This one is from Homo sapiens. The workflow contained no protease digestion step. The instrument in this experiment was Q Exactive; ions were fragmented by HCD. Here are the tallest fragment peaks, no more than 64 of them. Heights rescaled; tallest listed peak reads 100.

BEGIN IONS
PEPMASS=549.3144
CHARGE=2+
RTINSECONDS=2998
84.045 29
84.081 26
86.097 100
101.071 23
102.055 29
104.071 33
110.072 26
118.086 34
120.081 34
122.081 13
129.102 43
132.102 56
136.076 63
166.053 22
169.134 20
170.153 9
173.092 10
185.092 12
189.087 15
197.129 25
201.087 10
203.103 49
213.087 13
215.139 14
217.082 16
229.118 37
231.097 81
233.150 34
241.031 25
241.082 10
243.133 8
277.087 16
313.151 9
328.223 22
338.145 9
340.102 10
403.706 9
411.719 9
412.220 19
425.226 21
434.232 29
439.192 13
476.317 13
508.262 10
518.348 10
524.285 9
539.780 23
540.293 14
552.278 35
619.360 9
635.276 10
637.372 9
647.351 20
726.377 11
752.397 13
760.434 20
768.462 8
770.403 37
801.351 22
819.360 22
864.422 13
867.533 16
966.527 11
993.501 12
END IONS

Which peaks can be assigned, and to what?
Imm-E-H2O 84.045 | Imm-K-NH3 84.081 | Imm-L/I 86.097 | Imm-E 102.055 | y1 132.102 | a2 203.103 | b2-H2O 213.087 | b2 231.097 | internal PNT 313.151 | y3 328.223 | internal NTPV 412.220 | b8-H2O^2 425.226 | b8^2 434.232 | b7-H2O 752.397 | y7 768.462 | b7 770.403 | y8 867.533 | b9 966.527

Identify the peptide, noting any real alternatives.
TEVKPNTPVL
Confidence: confident
Runners-up: -

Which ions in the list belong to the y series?
y1, y3, y7 and y8.

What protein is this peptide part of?
Cytoplasmic dynein 1 heavy chain 1 (DYNC1H1, Q14204), residues 4033 to 4042.

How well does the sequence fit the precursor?
Theoretical m/z = 549.3137, thus error = +1.3 ppm.